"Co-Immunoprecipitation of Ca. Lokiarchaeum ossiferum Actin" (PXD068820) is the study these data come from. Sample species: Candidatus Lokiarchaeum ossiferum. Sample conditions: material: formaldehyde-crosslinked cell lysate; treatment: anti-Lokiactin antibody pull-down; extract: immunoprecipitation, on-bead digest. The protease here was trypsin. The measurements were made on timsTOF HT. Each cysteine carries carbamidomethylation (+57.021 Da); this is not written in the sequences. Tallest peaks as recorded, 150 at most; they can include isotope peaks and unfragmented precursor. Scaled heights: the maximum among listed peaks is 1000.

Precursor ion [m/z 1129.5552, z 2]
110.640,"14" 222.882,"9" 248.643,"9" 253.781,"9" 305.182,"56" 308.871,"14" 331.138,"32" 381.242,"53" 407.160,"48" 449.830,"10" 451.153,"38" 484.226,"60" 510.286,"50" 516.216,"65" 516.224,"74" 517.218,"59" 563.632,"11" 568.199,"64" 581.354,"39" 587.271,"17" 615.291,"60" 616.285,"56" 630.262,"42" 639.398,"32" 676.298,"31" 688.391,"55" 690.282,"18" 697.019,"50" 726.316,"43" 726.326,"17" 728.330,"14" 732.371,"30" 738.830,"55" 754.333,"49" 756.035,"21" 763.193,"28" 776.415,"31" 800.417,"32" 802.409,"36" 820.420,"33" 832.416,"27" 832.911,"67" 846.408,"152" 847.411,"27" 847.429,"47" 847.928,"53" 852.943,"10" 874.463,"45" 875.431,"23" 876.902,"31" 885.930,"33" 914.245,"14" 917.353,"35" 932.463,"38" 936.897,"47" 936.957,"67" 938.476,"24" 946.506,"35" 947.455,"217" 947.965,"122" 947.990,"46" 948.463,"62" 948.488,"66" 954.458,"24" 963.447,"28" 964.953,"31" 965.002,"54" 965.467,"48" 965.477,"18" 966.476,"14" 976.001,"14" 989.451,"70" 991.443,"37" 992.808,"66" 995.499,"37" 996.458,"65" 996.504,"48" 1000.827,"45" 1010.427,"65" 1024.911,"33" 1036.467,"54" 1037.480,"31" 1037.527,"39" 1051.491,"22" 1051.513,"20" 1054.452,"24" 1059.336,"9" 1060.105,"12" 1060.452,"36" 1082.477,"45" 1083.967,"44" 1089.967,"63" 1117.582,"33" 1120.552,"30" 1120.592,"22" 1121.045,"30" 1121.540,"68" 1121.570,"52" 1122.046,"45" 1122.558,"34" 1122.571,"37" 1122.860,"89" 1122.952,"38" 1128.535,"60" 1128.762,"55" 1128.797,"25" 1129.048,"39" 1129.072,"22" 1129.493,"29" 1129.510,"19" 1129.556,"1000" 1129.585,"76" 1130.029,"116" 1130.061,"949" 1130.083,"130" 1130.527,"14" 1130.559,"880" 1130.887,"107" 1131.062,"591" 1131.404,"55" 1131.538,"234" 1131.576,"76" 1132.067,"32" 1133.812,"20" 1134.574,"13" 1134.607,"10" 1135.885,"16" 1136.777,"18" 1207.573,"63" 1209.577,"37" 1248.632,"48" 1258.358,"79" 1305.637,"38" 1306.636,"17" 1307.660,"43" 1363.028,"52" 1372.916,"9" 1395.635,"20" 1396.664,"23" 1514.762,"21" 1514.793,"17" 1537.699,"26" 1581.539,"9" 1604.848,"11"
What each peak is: {"305.182": "y(3) +GTK", "688.391": "y(6) +HVF", "874.463": "y(7) +W", "1514.762": "y(14)", "516.224": "b(5)", "615.291": "b(6) +V", "954.458": "b(9) +EPL", "726.326": "b(7)-H2O", "1120.552": "precursor-H2O++", "1129.556": "precursor++", "1121.045": "precursor-H2O++ M+1", "1121.540": "precursor-H2O++ M+2", "1122.046": "precursor-H2O++ M+3", "1130.061": "precursor++ M+1", "1130.559": "precursor++ M+2", "1131.062": "precursor++ M+3"}
Matches: {"NAAMQVEPLGNSATWHVFGTK": "90%"}
Elemental formula: C100H152N28O30S
Matched intensity: 42%
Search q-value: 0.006
Organism: Candidatus Lokiarchaeum
Precursor neutral mass: 2257.096 Da
Order not shown by the fragments: N1-Q5, P8-L9, G10-T14, H16-F18, G19-K21